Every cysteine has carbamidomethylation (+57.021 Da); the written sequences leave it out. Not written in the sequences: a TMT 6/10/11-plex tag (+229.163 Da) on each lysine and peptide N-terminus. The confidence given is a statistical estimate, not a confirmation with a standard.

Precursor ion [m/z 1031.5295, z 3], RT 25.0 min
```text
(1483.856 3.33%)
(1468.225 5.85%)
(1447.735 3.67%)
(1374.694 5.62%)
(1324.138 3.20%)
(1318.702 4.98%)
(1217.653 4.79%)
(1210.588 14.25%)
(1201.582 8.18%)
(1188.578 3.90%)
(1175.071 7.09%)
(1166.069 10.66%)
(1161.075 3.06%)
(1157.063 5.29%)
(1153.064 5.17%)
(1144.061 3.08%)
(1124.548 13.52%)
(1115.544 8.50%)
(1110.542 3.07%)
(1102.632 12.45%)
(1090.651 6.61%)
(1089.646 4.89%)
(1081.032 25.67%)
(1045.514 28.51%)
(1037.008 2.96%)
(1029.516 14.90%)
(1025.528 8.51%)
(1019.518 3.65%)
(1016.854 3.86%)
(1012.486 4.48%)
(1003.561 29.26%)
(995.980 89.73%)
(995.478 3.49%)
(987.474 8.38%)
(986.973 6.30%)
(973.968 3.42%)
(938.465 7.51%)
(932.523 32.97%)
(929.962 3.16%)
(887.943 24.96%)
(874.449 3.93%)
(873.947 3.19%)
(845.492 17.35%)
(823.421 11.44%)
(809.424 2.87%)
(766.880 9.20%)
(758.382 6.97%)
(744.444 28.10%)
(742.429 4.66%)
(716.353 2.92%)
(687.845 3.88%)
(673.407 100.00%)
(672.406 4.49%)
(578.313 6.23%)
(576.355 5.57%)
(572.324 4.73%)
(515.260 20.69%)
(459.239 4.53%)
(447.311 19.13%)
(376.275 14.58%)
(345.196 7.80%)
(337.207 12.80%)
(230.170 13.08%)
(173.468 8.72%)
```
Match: DNIGERDPTFGTLETDVASTAPEAK
Posterior probability: 0.99
Mods: only the fixed ones; Elemental formula: C127[13C]8H216N32[15N]2O48; Theoretical neutral mass: 3091.5715 Da; Cleavages seen: 20 of 24; From protein: Ribosomal protein L9 domain-containing protein (CTHT_0010280, G0S0J9); Order not shown by the fragments: G4-E5, R6-D7, P8-F10
Assigned peaks: 376.275 is y1, 447.311 is y2, 576.355 is y3, 673.407 is y4, 337.207 is y4^2+, 744.444 is y5, 845.492 is y6, 932.523 is y7, 1003.561 is y8, 1102.632 is y9, 1217.653 is y10, 1318.702 is y11, 1447.735 is y12, 345.196 is b1, 459.239 is b2, 572.324 is b3, 758.382 is b5, 1029.516 is b7, 515.260 is b7^2+, 1374.694 is b10, 687.845 is b10^2+, 716.353 is b11^2+, 766.880 is b12^2+, 823.421 is b13^2+, 887.943 is b14^2+, 938.465 is b15^2+, 995.980 is b16^2+, 1045.514 is b17^2+, 1081.032 is b18^2+, 1124.548 is b19^2+, 1175.071 is b20^2+, 1210.588 is b21^2+, 1012.486 is b7-NH3, 986.973 is b16-H2O^2+, 987.474 is b16-NH3^2+, 1037.008 is b17-NH3^2+, 1115.544 is b19-H2O^2+, 1166.069 is b20-H2O^2+, 1201.582 is b21-H2O^2+, 1025.528 is prec-H2O^3+, 230.170 is tag ion

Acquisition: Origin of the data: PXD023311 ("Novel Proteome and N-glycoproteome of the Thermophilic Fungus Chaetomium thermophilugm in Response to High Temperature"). Species of origin: Thermochaetoides thermophila. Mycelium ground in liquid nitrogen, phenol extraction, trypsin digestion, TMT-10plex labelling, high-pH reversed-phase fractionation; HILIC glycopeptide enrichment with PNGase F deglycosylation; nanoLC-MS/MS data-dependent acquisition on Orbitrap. Sample conditions: strain: CGMCC 3.17990; material: mycelium; medium: CCM medium; time: 3 days growth; temperature: 30, 50 and 55 °C mixed in one TMT set; fraction: 5. The enzyme used for digestion was trypsin. Spectra were recorded on Q Exactive Plus using HCD fragmentation.